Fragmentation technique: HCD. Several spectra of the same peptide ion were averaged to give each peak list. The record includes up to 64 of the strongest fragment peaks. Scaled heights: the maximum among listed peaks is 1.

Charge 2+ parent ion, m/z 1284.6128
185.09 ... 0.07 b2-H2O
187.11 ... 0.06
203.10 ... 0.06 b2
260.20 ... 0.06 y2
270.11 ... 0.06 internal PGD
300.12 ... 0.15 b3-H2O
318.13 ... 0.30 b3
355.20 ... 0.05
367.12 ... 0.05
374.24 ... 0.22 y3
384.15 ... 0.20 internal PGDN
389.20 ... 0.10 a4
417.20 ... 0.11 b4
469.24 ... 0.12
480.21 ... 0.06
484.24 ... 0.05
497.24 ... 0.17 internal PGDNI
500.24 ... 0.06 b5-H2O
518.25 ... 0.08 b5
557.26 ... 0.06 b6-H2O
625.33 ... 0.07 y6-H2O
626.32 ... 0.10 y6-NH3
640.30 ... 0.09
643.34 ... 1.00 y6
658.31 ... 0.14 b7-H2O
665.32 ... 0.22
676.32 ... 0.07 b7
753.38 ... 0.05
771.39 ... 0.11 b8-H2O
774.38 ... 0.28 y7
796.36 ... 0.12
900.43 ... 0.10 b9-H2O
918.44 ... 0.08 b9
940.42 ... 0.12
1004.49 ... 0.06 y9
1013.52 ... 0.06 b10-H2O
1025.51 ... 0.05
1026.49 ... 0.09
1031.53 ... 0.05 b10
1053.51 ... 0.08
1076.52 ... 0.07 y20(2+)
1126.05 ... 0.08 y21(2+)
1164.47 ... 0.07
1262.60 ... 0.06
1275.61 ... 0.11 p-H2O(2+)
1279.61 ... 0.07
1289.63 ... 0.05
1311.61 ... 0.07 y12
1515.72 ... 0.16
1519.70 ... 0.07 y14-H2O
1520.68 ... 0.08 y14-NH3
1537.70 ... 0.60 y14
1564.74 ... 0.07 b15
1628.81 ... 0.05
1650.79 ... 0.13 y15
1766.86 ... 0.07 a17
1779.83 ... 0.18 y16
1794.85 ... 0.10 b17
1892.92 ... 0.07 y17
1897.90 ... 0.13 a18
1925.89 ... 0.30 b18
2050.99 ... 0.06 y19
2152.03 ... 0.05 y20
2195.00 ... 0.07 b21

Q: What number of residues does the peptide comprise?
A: The peptide has 24 residues.

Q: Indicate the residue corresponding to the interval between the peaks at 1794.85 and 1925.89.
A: That is a gap of 131.04, so it matches methionine (M) (residue mass 131.04).

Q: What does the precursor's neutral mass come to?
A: 2567.211 Da, obtained as 2 × (m/z − 1.00728).

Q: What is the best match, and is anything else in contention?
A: TTDVTGTIELPEGVEMVMPGDNIK and a sodium ion in place of a proton (+21.982 Da), position not fixed by the fragments (high, 99%)

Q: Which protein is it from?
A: Elongation factor Tu 2 (tufB, P0CE48), residues 335 to 358; it is shared, with other genes numbering 1.